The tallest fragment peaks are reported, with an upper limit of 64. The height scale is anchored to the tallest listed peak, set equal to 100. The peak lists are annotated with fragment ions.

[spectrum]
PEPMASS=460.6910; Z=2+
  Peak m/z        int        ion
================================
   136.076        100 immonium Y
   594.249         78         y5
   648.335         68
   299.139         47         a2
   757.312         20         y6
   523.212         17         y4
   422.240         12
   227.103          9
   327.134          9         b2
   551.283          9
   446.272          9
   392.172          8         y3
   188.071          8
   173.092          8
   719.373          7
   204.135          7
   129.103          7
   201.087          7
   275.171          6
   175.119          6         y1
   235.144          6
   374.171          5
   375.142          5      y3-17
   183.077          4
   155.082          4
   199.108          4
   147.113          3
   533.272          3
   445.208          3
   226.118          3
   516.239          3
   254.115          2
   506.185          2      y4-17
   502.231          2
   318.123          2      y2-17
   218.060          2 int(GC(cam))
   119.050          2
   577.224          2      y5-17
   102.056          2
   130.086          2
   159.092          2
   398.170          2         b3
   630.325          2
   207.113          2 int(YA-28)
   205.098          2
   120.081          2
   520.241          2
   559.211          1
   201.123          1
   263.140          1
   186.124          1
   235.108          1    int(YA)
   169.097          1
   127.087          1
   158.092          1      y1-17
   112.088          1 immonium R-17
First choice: YYAMGC(cam)R 99%
Formula: C39H57N11O11S2 | Precursor mass error: -0.6 ppm | Matched intensity: 58% | Protein: Fructose-bisphosphate aldolase, glycosomal (ALD, P07752) | Position in protein: 148-154 | Species: Trypanosoma brucei | Precursor neutral mass: 919.367 Da | Stretches of unproven order: G5-C6

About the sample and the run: Sample organism: Trypanosoma brucei. Experimental condition: material: cells; time: bloodstream form. Proteins were subjected to digestion with trypsin. Instrument: Q Exactive. Peaks come from MaxQuant's processed lists, in which most multiply charged fragments are given as 1+.